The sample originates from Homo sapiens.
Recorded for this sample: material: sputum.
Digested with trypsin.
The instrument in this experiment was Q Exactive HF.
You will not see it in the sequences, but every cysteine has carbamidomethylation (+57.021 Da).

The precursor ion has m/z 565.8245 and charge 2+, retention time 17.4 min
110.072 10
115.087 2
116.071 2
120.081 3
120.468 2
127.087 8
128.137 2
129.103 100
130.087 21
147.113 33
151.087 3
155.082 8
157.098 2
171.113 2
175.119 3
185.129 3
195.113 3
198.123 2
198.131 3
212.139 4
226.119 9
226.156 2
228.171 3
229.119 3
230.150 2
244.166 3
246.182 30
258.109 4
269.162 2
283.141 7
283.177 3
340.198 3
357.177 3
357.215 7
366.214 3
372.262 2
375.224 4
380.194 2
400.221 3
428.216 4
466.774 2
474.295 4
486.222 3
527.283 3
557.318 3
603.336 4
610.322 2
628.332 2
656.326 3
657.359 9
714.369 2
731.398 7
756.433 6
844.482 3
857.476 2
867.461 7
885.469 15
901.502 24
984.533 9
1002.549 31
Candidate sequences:
1. KTGLQEVEVK: confident
Modified residues: none
Chemical formula: C49H87N13O17
Theoretical neutral mass: 1129.6343 Da
Precursor mass error: +0.1 ppm
Cleavages seen: 9 of 9
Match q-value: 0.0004
Protein: Complement C3 (C3, P01024)
Measured neutral mass: 1129.634 Da
Cleavage: one end was not made by the enzyme
Residues the ladder does not order: none
Marked peaks: y_1-H2O = 129.103, y_1-NH3 = 130.087, y_1 = 147.113, int(GL) = 171.113, b_2-H2O = 212.139, y_2-H2O = 228.171, int(EV) = 229.119, b_2 = 230.150, y_2 = 246.182, int(QE) = 258.109, b_3-H2O = 269.162, int(QEV) = 357.177, y_3-H2O = 357.215, y_3 = 375.224, int(TGLQ) = 400.221, int(GLQE) = 428.216, y_4 = 474.295, int(QEVE) = 486.222, precursor-NH3^2 = 557.318, y_5 = 603.336, b_6 = 657.359, y_6-NH3 = 714.369, y_6 = 731.398, b_7 = 756.433, y_7 = 844.482, a_8 = 857.476, b_8-H2O = 867.461, b_8 = 885.469, y_8 = 901.502, b_9 = 984.533, y_9 = 1002.549